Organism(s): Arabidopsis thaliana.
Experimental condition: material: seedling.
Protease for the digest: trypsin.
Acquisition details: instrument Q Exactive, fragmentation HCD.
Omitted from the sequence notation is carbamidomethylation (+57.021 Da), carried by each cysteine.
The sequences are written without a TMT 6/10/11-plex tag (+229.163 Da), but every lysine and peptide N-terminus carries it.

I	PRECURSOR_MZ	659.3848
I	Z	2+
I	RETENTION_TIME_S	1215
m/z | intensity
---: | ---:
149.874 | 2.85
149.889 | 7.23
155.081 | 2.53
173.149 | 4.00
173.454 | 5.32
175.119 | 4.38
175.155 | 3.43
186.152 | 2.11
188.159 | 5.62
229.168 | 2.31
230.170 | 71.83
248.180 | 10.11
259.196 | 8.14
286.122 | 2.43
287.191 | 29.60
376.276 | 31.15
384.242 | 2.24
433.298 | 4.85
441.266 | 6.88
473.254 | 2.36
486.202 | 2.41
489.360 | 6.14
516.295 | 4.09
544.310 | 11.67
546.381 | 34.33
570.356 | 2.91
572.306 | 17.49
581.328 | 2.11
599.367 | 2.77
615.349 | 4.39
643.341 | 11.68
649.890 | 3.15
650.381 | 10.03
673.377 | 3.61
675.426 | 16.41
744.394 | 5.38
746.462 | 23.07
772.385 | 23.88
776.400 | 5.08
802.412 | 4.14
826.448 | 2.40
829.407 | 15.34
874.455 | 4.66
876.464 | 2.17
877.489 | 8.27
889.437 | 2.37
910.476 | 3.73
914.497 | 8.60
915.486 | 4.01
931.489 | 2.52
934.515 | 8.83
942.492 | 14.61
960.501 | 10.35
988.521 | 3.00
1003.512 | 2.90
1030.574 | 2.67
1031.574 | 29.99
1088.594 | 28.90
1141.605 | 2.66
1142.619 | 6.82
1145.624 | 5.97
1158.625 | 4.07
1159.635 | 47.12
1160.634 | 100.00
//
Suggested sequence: GPGMAEGLK (prob. 0.99)
Modified residues: only the fixed ones | Calculated monoisotopic mass: 1316.7528 Da | Mass error: +1.7 ppm | Backbone bonds with an ion: 8 of 8 | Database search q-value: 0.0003 | Measured neutral mass: 1316.755 Da
Matched peaks: 230.17 -> intact tag, 546.38 -> y3, 376.28 -> y1, 1031.57 -> y8, 287.19 -> b1, 772.39 -> b6, 746.46 -> y5, 572.31 -> b4, 675.43 -> y4, 829.41 -> b7, 942.49 -> b8, 643.34 -> b5, 544.31 -> a4, 650.38 -> p-H2O(2+), 934.52 -> y7, 914.50 -> a8, 259.20 -> a1, 441.27 -> b3, 489.36 -> y2, 744.39 -> a6, 615.35 -> a5, 516.30 -> y8(2+), 155.08 -> internal PG, 286.12 -> internal PGM, 486.20 -> internal PGMAE, 384.24 -> b2